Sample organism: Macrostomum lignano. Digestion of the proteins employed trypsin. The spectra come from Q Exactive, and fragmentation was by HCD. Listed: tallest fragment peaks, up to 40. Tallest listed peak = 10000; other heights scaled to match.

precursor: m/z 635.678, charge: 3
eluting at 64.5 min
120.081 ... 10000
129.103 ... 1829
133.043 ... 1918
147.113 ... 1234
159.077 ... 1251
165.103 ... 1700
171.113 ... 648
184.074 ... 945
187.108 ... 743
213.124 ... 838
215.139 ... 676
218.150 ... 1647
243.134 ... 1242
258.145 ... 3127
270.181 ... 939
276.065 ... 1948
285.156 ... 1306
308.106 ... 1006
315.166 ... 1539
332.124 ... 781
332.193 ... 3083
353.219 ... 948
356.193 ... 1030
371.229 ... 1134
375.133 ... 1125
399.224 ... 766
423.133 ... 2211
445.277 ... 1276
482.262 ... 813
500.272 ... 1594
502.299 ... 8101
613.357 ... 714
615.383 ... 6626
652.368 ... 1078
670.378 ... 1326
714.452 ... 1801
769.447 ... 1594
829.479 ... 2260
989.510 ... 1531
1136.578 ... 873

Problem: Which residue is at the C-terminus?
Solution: K = lysine.

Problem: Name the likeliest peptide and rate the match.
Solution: TGVIELGVFC(cam)DVLGLNAK (confident)

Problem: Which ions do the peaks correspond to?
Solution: y1 147.113, y2 218.150, y3 332.193, y4 445.277, y5 502.299, y6 615.383, y7 714.452, y8 829.479, y9 989.510, y10 1136.578, b2 159.077, b3 258.145, b4 371.229, b5 500.272, b6 613.357, b7 670.378, b8 769.447, y1-18 129.103, y3-17 315.166, b4-18 353.219, b5-18 482.262, b7-18 652.368, int(LG) 171.113, int(IE-28) 215.139, int(IE) 243.134, int(GVI) 270.181, int(C(cam)D) 276.065, int(GLN) 285.156, int(FC(cam)) 308.106, int(GLNA) 356.193, int(C(cam)DV) 375.133, int(GVIE) 399.224, int(FC(cam)D) 423.133, imm. F 120.081, imm. C(cam) 133.043

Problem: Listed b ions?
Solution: b2, b3, b4, b5, b6, b7 and b8.

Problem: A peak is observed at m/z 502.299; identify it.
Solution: At m/z 502.299 the ion is y5, which denotes the last 5 residues (GLNAK), charge 1+.

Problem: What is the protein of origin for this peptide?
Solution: EF-hand domain-containing protein (A0A1I8GCD0), residues 50 to 67.

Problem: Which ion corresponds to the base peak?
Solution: m/z 120.081 represents imm. F, namely the immonium ion of phenylalanine.